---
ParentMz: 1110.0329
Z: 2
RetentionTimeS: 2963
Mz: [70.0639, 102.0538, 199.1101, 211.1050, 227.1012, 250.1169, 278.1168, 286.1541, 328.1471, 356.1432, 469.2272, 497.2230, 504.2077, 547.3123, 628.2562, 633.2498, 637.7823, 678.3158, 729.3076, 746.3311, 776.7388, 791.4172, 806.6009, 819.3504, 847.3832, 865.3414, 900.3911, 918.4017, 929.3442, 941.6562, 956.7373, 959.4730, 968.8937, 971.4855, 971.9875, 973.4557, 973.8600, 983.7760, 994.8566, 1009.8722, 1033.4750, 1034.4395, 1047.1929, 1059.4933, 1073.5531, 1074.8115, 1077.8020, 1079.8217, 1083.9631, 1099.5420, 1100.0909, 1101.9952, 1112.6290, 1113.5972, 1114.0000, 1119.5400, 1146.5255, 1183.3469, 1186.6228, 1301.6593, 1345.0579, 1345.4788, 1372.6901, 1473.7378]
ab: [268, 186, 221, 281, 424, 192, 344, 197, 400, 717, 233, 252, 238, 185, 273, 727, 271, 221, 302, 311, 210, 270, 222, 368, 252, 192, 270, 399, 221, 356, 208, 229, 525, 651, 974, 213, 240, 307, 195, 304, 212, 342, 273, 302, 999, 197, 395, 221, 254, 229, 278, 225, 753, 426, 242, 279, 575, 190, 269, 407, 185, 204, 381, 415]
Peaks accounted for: 70.0639 imm P | 102.0538 imm E | 250.1169 a2 | 278.1168 b2 | 356.1432 internal-PEE | 469.2272 internal-PEEI | 504.2077 b4 | 547.3123 y5 | 633.2498 b5 | 729.3076 b6-17 | 746.3311 b6 | 847.3832 b7 | 959.4730 y9-17 | 971.4855 y18(2+) | 971.9875 y18(2+) isotope | 1073.5531 y10 | 1146.5255 b10 | 1186.6228 y11 | 1301.6593 y12 | 1372.6901 y13 | 1473.7378 y14
Rank 1: YNPEEITADIPNVSEEALSK (prob. 0.90)
Calculated monoisotopic mass: 2218.0641 Da; Precursor error: -5.8 ppm; Intensity explained: 42%; Cleavages seen: 9 of 19; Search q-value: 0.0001; Protein: DNA-directed RNA polymerase subunit beta (rpoB, G4STM5); Position in protein: 851-870; Organism: Methylotuvimicrobium alcaliphilum; Residues the ladder does not order: Y1-N2, P3-E4, P11-E15, E16-K20

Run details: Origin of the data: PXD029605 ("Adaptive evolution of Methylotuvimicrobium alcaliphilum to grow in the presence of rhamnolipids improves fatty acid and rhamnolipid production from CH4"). Organism: Methylotuvimicrobium alcaliphilum 20Z. Experimental condition: material: cells; medium: Pi medium with methane. Enzyme: trypsin. Analysis was carried out on 6550 iFunnel Q-TOF LC/MS.